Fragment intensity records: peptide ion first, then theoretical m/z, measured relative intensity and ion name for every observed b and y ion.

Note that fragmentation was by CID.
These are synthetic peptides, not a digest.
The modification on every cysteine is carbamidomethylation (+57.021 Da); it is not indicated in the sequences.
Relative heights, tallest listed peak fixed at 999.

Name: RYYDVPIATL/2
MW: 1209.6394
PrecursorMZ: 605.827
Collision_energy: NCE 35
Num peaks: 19
233.150 89 y2
304.187 44 y3
320.172 1 b2
349.169 1 b5²⁺
397.695 14 b6²⁺
417.271 3 y4
454.237 23 b7²⁺
483.235 7 b3
489.756 172 b8²⁺
514.324 431 y5
540.280 999 b9²⁺
613.392 6 y6
697.330 514 b5
728.419 3 y7
794.383 4 b6
891.482 1 y8
907.467 174 b7
978.504 219 b8
1079.552 25 b9

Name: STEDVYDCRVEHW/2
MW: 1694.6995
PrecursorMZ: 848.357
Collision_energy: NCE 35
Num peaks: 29
318.130 7 b3
342.156 131 y2
433.157 85 b4
443.703 25 y6²⁺
471.199 34 y3
501.217 12 y7²⁺
532.225 96 b5
570.267 26 y4
582.748 19 y8²⁺
613.261 5 b10²⁺
632.282 165 y9²⁺
689.796 87 y10²⁺
695.288 36 b6
726.368 64 y5
746.312 999 b12²⁺
754.317 127 y11²⁺
804.841 27 y12²⁺
810.315 102 b7
886.399 580 y6
970.346 8 b8
1001.426 240 y7
1126.447 67 b9
1164.489 344 y8
1225.515 142 b10
1263.557 60 y9
1354.558 444 b11
1378.584 34 y10
1491.617 28 b12
1507.627 8 y11

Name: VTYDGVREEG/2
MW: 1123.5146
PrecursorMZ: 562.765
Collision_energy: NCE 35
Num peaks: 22
201.123 89 b2
205.082 5 y2
295.151 1 y5²⁺
334.124 11 y3
364.187 9 b3
381.175 4 y7²⁺
396.206 2 b7²⁺
462.707 999 y8²⁺
479.214 54 b4
490.226 105 y4
513.230 124 y9²⁺
525.249 191 b9²⁺
536.235 35 b5
589.294 57 y5
635.304 17 b6
646.315 81 y6
761.342 354 y7
791.405 29 b7
920.447 23 b8
924.406 460 y8
1025.453 38 y9
1049.490 1 b9

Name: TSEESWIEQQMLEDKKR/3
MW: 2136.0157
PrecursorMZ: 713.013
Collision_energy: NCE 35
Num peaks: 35
216.158 7 y3²⁺
273.672 17 y4²⁺
303.214 12 y2
318.130 20 b3
338.193 8 y5²⁺
394.735 13 y6²⁺
431.309 44 y3
447.172 41 b4
460.255 16 y7²⁺
524.284 14 y8²⁺
534.204 27 b5
546.336 21 y4
588.314 77 y9²⁺
652.835 175 y10²⁺
709.377 1 y11²⁺
720.284 7 b6
788.462 15 y6
802.417 338 y12²⁺
833.368 16 b7
845.933 514 y13²⁺
910.454 509 y14²⁺
919.503 13 y7
962.410 11 b8
974.975 999 y15²⁺
981.959 11 b16²⁺
1018.491 127 y16²⁺
1047.562 9 y8
1090.469 2 b9
1175.620 8 y9
1218.527 4 b10
1304.663 1 y10
1349.568 3 b11
1462.652 4 b12
1706.721 3 b14
1834.816 1 b15

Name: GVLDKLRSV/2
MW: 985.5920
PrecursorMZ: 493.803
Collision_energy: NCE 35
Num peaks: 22
157.097 57 b2
205.118 16 y2
257.155 1 b5²⁺
270.181 61 b3
301.703 115 y5²⁺
313.697 20 b6²⁺
359.216 138 y6²⁺
361.219 179 y3
385.208 84 b4
391.748 222 b7²⁺
415.758 999 y7²⁺
435.264 176 b8²⁺
465.293 69 y8²⁺
474.303 403 y4
513.303 24 b5
602.398 422 y5
626.387 76 b6
717.425 435 y6
782.488 22 b7
830.509 220 y7
869.520 11 b8
929.578 1 y8

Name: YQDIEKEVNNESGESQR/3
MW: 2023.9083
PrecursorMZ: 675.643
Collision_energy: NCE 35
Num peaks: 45
260.130 1 y4²⁺
288.640 1 y5²⁺
292.129 168 b2
303.178 10 y2
332.156 9 y6²⁺
390.210 91 y3
396.678 2 y7²⁺
407.156 79 b3
453.699 29 y8²⁺
453.714 29 b7²⁺
503.248 37 b8²⁺
510.721 48 y9²⁺
519.252 39 y4
520.240 63 b4
560.255 45 y10²⁺
560.269 45 b9²⁺
576.274 216 y5
617.291 48 b10²⁺
624.776 13 y11²⁺
649.283 61 b5
663.306 485 y6
681.812 3 b11²⁺
688.824 47 y12²⁺
725.328 75 b12²⁺
753.345 157 y13²⁺
753.839 157 b13²⁺
777.378 8 b6
792.348 98 y7
809.887 148 y14²⁺
818.360 36 b14²⁺
861.876 11 b15²⁺
867.400 999 y15²⁺
906.391 82 y8
906.420 82 b7
925.906 13 b16²⁺
931.430 24 y16²⁺
1005.489 60 b8
1020.434 48 y9
1119.503 38 y10
1119.532 38 b9
1233.575 7 b10
1248.545 4 y11
1362.617 5 b11
1376.640 1 y12
1449.649 1 b12

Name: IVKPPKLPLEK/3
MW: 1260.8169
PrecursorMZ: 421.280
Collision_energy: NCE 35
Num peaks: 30
138.581 1 y2²⁺
147.113 28 y1
171.131 2 b3²⁺
195.123 2 y3²⁺
213.160 169 b2
243.650 106 y4²⁺
276.155 13 y2
300.192 93 y5²⁺
332.231 70 b6²⁺
341.255 10 b3
364.239 3 y6²⁺
388.773 175 b7²⁺
389.239 175 y3
412.766 32 y7²⁺
437.300 2 b8²⁺
461.292 325 y8²⁺
486.292 355 y4
493.842 3 b9²⁺
525.340 999 y9²⁺
535.360 4 b5
558.363 33 b10²⁺
574.874 725 y10²⁺
599.376 108 y5
663.455 62 b6
727.471 8 y6
776.539 37 b7
824.524 25 y7
873.592 1 b8
921.577 82 y8
986.676 1 b9

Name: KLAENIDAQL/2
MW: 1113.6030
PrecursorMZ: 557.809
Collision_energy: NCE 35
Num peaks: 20
242.186 101 b2
260.160 105 y2
278.658 6 b5²⁺
313.223 51 b3
331.198 38 y3
335.200 4 b6²⁺
392.714 30 b7²⁺
428.232 300 b8²⁺
442.266 108 b4
446.225 130 y4
492.261 999 b9²⁺
559.309 1 y5
669.393 335 b6
673.352 41 y6
784.420 216 b7
802.394 21 y7
855.457 315 b8
873.431 20 y8
983.516 215 b9
986.515 2 y9